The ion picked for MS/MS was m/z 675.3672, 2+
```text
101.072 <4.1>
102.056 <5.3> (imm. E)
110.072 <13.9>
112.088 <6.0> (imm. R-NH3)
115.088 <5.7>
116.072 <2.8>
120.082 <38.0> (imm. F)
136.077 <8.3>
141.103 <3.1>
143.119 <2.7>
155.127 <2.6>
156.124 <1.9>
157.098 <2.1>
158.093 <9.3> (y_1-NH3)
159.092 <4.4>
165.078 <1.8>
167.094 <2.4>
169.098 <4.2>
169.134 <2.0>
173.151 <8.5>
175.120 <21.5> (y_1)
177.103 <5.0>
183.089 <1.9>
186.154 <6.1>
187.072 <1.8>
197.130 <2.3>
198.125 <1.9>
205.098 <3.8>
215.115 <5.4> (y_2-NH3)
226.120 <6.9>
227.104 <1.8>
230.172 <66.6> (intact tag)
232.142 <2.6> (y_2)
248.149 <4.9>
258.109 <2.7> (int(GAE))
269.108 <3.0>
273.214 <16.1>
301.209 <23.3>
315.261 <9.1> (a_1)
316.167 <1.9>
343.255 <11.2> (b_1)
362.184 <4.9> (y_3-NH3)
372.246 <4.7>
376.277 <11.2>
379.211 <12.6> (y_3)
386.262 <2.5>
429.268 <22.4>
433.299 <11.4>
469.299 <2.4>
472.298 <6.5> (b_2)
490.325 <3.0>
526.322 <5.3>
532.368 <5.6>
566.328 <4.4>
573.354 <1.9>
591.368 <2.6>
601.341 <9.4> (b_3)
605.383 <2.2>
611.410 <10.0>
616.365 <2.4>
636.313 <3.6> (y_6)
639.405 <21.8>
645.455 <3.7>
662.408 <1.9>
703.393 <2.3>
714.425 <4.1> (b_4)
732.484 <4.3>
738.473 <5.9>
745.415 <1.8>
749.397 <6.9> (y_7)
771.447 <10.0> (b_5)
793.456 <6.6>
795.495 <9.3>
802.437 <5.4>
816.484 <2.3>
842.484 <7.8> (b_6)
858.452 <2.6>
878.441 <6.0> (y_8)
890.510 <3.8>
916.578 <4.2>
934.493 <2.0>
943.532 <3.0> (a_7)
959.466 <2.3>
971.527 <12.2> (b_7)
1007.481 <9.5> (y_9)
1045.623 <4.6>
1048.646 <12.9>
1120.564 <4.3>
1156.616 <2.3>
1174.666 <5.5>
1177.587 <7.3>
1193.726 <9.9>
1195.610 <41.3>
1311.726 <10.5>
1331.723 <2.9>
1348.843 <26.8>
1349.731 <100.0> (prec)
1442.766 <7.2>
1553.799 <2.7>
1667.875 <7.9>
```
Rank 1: (tmt)-IEELGAEFGR
Assignment confidence: confident
PTMs: a TMT 6/10/11-plex tag on the N-terminus | Calculated monoisotopic mass: 1348.7190 Da | Cleavages seen: 9 of 9 | Observed mass: 1348.720 Da | Order not shown by the fragments: none

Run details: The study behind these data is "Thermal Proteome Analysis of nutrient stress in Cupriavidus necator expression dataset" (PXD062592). Sample species: Cupriavidus necator H16. Experimental condition: strain: H16; material: cells. Digestion of the proteins employed trypsin. Mass spectrometer used: Q Exactive. Note that fragments of known charge are reported as if singly charged.